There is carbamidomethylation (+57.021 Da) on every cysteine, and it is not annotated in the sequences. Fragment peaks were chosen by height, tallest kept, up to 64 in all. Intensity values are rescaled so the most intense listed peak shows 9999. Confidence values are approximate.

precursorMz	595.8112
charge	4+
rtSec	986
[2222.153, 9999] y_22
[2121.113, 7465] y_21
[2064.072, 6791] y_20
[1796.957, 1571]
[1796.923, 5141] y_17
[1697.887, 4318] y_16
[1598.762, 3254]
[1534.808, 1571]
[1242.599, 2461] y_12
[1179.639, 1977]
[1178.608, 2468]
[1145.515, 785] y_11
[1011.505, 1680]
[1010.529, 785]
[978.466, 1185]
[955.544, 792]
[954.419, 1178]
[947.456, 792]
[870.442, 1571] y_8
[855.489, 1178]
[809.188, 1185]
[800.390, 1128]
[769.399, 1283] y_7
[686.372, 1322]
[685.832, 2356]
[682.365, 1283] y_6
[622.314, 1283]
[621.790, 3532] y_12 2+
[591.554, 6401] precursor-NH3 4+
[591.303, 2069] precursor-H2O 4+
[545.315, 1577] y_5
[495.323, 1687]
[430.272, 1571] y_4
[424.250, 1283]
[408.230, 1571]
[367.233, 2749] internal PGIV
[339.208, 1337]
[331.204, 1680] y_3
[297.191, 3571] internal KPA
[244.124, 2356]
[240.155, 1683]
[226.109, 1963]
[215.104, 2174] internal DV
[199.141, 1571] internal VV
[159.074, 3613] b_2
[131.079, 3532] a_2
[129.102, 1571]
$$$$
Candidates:
1) SATGPGIVVIDKPAGM[+15.9949]TSHDVVGR 0.99
Mods: oxidation on M16 | Chemical formula: C101H170N30O34S | Calculated monoisotopic mass: 2379.2216 Da | Error: -2.5 ppm | Intensity explained: 66% | Bond coverage: 13 of 23 | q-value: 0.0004 | Order taken from the database: S1-A2, P5-I7, V9-K12, A14-M16, V22-R24

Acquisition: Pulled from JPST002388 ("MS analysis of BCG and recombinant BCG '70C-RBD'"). Recorded for this sample: organism: Mycobacterium bovis BCG; medium: Sauton medium; extract: SDS-PAGE gel band, in-gel trypsin digest. The digestion used trypsin. The measurements were made on TripleTOF 5600.